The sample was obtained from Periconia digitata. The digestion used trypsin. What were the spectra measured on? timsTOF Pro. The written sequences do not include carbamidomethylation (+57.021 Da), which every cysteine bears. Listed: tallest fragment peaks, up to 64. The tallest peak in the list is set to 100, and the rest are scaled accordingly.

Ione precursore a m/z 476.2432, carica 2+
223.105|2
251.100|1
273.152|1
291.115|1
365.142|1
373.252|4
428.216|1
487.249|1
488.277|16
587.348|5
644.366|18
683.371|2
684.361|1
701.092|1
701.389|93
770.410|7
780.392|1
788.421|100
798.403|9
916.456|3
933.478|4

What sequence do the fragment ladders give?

The precursor is at m/z 476.2432, its charge is 2+, and its neutral mass is 950.472 Da.

y series read C-terminus first; origin at water plus a proton (19.018):
y? 373.252: +354.234 = residues not identified by this step
y? 488.277: +115.025 = D
y? 587.348: +99.071 = V
y? 644.366: +57.018 = G
y? 701.389: +57.023 = G
y? 788.421: +87.032 = S
The last y ion falls 163.06 short of MH+, which corresponds to Y

Reading from the N-terminal end, the b series starts at a proton (1.007):
b2 251.100: +250.093 = a gap, perhaps S + Y
b? 365.142: +114.042 = tentatively N, or G + G

So far the sequence reads YSGGVD[354.234], with masses in place of the unread parts.

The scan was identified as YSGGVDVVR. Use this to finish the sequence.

VVR weighs 354.238, for the gap of 354.234.
Its calculated mass is 950.482 Da, and the precursor gives 950.472.

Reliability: confident, 99%
Peak annotations: 373.252 y3, 488.277 y4, 587.348 y5, 644.366 y6, 701.389 y7, 788.421 y8, 251.100 b2, 365.142 b4, 683.371 y7-H2O, 684.361 y7-NH3, 770.410 y8-H2O, 223.105 a2